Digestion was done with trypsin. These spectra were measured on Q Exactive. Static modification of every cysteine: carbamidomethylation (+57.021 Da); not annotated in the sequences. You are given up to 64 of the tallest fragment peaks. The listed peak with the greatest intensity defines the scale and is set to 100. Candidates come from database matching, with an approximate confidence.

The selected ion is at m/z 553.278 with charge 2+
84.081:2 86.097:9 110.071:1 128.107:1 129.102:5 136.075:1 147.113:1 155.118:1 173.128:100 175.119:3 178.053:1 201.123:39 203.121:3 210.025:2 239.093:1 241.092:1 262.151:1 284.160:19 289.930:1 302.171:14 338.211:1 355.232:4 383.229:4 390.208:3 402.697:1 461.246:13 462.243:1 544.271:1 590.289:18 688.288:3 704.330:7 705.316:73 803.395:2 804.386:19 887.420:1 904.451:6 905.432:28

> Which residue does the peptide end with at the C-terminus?
That is arginine (R).

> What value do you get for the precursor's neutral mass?
Using (m/z − 1.00728) × 2, the mass is 1104.541 Da.

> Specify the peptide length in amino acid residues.
Residue count: 10.

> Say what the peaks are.
175.119 is y1 | 262.151 is y2 | 390.208 is y3 | 461.246 is y4 | 590.289 is y5 | 705.316 is y6 | 804.386 is y7 | 402.697 is y7++ | 905.432 is y8 | 201.123 is b2 | 302.171 is b3 | 688.288 is y6-NH3 | 887.420 is y8-H2O | 284.160 is b3-H2O | 383.229 is b4-H2O | 173.128 is a2 | 544.271 is parent-H2O++ | 86.097 is imm L/I

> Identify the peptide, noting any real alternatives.
SITVN[+0.9840]EAQSR (very high)